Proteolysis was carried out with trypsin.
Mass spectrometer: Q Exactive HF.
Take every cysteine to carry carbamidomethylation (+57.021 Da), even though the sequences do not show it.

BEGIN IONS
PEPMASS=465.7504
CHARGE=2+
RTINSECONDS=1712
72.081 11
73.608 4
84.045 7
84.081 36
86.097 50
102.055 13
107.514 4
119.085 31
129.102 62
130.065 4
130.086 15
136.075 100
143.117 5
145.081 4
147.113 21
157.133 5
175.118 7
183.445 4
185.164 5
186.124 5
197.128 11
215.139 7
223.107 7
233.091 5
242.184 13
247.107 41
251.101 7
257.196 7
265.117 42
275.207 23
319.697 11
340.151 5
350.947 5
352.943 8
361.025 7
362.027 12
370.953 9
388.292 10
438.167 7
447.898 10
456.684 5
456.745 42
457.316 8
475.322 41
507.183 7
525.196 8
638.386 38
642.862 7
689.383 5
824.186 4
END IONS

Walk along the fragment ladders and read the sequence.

The precursor's neutral mass is 929.486 Da, given m/z 465.7504 and charge 2+.

From a start of water plus a proton (19.018), the y ions read from the C-terminal end:
y1 147.113: +128.095 = K
y2 275.207: +128.094 = K
y3 388.292: +113.085 = L/I
y4 475.322: +87.030 = S
y5 638.386: +163.064 = Y
Subtracting the last y ion from MH+: 292.11 = possibly E + Y

Result: (292.11 Da)YSLKK, incomplete where a mass is shown. Mass does not tell L from I, so L stands for either.

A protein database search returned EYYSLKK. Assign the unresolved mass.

292.11: EY, 292.106 by calculation
The peptide's calculated mass is 929.486 Da.

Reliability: confident, 99%
Assignments:
84.045	E-H2O immonium
84.081	K-NH3 immonium
86.097	L/I immonium
102.055	a1
129.102	y1-H2O
130.086	y1-NH3
136.075	Y immonium
147.113	y1
223.107	internal-YS-CO
233.091	internal-YS-H2O
242.184	internal-LK
251.101	internal-YS
257.196	y2-H2O
265.117	a2
275.207	y2
319.697	y5++
388.292	y3
438.167	b3-H2O
456.745	prec-H2O++
457.316	y4-H2O
475.322	y4
525.196	b4-H2O
638.386	y5